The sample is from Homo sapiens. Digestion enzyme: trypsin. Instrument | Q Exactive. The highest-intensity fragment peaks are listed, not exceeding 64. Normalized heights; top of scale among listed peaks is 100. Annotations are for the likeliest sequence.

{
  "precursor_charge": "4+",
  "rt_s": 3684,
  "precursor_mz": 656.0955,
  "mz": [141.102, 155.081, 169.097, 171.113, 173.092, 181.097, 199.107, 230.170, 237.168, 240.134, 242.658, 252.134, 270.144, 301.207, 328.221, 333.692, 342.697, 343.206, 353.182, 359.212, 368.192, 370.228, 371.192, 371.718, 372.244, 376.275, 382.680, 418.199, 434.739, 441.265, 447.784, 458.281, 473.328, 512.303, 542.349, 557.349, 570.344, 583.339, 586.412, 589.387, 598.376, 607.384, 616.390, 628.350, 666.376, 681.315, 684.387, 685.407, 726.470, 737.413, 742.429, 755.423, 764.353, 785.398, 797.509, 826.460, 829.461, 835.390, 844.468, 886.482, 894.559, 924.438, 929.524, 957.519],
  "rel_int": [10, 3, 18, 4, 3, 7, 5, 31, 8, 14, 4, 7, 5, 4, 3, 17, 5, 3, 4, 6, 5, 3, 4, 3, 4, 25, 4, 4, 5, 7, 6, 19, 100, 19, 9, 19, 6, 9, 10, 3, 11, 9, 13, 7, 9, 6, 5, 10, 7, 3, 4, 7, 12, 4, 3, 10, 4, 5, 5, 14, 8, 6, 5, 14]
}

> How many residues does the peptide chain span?
A total of 23 residues.

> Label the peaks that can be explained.
376.275 y1 | 473.328 y2 | 237.168 y2++ | 586.412 y3 | 301.207 b1 | 372.244 b2 | 681.315 b5 | 924.438 b8 | 726.470 y5-H2O | 441.265 b3-H3PO4 | 512.303 b4-H3PO4 | 583.339 b5-H3PO4 | 684.387 b6-H3PO4 | 764.353 b6-H2O | 755.423 b7-H3PO4 | 835.390 b7-H2O | 826.460 b8-H3PO4 | 141.102 internal-AP-CO | 155.081 internal-AT-H2O | 169.097 internal-AP | 171.113 internal-PT-CO | 173.092 internal-AT | 181.097 internal-PT-H2O | 199.107 internal-PT | 240.134 internal-AAP | 252.134 internal-APT-H2O | 270.144 internal-APT | 368.192 internal-PAAQ | 371.192 internal-PTAT | 230.170 tag ion

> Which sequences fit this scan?
* [TMT6plex]-AAS[Phospho]AATAAPTATPAAQESGTIPK[TMT6plex] (0.99)

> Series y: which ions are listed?
y1, y2 and y3.

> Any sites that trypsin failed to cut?
Missed sites: 0.